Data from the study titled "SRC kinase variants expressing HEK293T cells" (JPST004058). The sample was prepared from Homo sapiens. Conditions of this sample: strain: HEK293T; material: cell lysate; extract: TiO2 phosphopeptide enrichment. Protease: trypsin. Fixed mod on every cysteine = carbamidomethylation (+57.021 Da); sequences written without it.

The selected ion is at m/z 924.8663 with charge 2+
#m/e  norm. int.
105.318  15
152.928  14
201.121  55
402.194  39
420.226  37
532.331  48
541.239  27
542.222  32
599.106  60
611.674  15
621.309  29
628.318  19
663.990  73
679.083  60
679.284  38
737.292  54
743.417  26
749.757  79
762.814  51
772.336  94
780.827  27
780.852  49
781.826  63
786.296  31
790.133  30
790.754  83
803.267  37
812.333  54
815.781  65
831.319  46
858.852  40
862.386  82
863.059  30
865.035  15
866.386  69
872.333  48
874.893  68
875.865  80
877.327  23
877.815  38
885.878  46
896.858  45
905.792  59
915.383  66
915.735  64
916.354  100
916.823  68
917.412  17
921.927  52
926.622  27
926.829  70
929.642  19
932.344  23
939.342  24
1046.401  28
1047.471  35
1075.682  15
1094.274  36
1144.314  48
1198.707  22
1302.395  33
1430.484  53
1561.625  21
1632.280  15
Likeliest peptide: (-17.03)-QSDQDMNHS(+79.97)PNIQSGK
Match probability: 0.90
Bonds covered: 4 of 15
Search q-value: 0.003
From protein: Centrosome-associated protein 350 (CEP350, Q5VT06)
Protein's organism: Homo sapiens
Measured neutral mass: 1847.718 Da
Residues whose order the peaks leave open: Q1-N7, P10-I12, Q13-K16
Peak identities: 743.417 = y7, 1047.471 = y9, 939.342 = b8, 1430.484 = b12, 402.194 = y4-NH3, 875.865 = prec-H3PO4^2, 916.354 = prec-NH3^2